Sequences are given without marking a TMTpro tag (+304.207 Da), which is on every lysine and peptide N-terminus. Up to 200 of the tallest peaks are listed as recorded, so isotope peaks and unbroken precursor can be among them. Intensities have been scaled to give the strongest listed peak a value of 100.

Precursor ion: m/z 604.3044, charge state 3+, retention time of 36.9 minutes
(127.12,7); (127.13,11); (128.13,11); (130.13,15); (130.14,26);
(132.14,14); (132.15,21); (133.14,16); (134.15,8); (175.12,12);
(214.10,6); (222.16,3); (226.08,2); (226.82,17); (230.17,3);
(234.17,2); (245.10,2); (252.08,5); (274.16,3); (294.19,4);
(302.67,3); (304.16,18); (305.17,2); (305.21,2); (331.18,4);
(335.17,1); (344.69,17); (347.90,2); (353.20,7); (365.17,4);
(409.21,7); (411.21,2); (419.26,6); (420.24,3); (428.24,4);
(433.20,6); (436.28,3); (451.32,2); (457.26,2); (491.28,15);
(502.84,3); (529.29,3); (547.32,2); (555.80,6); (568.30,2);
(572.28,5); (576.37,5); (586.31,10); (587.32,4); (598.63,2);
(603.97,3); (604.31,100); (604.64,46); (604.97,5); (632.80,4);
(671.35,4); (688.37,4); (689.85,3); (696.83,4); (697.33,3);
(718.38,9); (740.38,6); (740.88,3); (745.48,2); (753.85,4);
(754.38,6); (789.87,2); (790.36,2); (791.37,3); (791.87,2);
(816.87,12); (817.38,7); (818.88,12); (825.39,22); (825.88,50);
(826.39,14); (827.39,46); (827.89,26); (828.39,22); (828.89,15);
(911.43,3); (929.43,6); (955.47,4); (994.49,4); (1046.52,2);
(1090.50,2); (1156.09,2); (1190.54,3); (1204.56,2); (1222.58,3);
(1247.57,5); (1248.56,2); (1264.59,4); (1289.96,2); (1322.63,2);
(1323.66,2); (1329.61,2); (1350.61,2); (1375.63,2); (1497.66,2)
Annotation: 175.12 y1 +R; 304.16 y2 +E; 433.20 y3 +E; 688.37 y5 +VR; 344.69 y5^2; 409.21 y6^2 +E; 1264.59 y11; 632.80 y11^2; 696.83 y12^2 +Q; 419.26 b1 +N; 547.32 b2 +Q; 718.38 b5 +GGG; 994.49 b7 +FE; 689.85 b10^2 +EVR; 754.38 b11^2 +E; 572.28 y4-17; 671.35 y5-17; 929.43 y7-17; 1190.54 y10-17; 1247.57 y11-17; 1375.63 y12-17; 598.63 precursor-17^3; 604.31 precursor^3; 305.21 cleaved tag; 127.12 reporter; 127.13 reporter; 128.13 reporter; 130.13 reporter; 130.14 reporter; 132.14 reporter; 132.15 reporter; 133.14 reporter; 134.15 reporter; 305.17 y2+i; 604.64 precursor^3+i; 604.97 precursor^3+2i; 697.33 y12^2+i
Hits:
- NQGGGFEEVREER [0.99]
Modified residues: only the fixed ones
Monoisotopic mass: 1809.8930 Da
Precursor mass error: -0.9 ppm
Matched intensity: 50%
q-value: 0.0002
Protein: FxsA protein (Bd3523, Q6MHL8)
Organism: Bdellovibrio bacteriovorus
Residues the ladder does not order: F6-E7, V9-R10

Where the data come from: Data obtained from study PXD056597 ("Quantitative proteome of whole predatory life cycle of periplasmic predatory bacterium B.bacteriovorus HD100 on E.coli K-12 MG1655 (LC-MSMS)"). The specimen is from Bdellovibrio bacteriovorus HD100. Experimental condition: strain: HD100 and K-12 MG1655; material: cell pellet; genotype: wild type; medium: Ca/HEPES buffer. Protease used: trypsin. MS used: Orbitrap Fusion Lumos.